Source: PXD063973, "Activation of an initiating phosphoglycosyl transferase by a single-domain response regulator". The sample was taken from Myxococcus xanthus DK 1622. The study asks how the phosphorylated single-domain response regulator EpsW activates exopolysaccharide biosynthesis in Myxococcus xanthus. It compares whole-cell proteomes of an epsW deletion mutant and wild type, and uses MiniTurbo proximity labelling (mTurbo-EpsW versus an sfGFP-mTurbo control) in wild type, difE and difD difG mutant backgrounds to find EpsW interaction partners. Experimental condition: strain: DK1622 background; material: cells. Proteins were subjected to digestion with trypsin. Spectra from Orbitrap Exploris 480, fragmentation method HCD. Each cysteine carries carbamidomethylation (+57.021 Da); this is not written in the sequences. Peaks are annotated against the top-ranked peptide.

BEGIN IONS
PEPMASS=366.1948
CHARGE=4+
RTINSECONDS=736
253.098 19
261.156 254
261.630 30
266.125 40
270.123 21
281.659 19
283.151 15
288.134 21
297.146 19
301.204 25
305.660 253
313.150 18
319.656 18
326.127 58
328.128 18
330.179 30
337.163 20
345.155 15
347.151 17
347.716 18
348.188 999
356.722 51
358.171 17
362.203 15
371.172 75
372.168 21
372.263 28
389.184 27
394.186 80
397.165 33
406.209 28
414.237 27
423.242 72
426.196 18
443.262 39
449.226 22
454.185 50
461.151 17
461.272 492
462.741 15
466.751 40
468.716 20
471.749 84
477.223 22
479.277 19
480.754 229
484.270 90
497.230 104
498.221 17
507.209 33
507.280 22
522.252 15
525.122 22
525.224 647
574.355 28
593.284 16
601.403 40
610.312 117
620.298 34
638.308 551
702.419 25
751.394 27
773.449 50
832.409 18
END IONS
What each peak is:
- y8++, 480.75
- y8-H2O++, 471.75
- b3-H2O, 371.17
- y7++, 423.24
- y6-H2O++, 356.72
- y5, 601.40
- y3, 372.26
- b3, 389.18
- y7-H2O++, 414.24
- y5++, 301.20
- b2, 288.13
- b2-H2O, 270.12
Possible peptides: {"WTTIDDETKKPK": "very likely"}
Mods: none
Chemical formula: C65H104N16O22
Theoretical neutral mass: 1460.7511 Da
Precursor error: -0.7 ppm
Backbone bonds with an ion: 6 of 11
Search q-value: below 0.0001
Protein: DUF2147 domain-containing protein (MXAN_2208, Q1DA93)
Neutral mass: 1460.750 Da
Residues whose order the peaks leave open: W1-T2, D6-E7, T8-K9, K10-K12
Likely interfering peptide: MGHAGAIISGGK (3+), giving y3 261.16, b3 326.13, y4 348.19, b4 397.17, b5 454.19, y5 461.27, b6 525.22, y6 574.36, b7 638.31, y8 702.42, b8 751.39, y9 773.45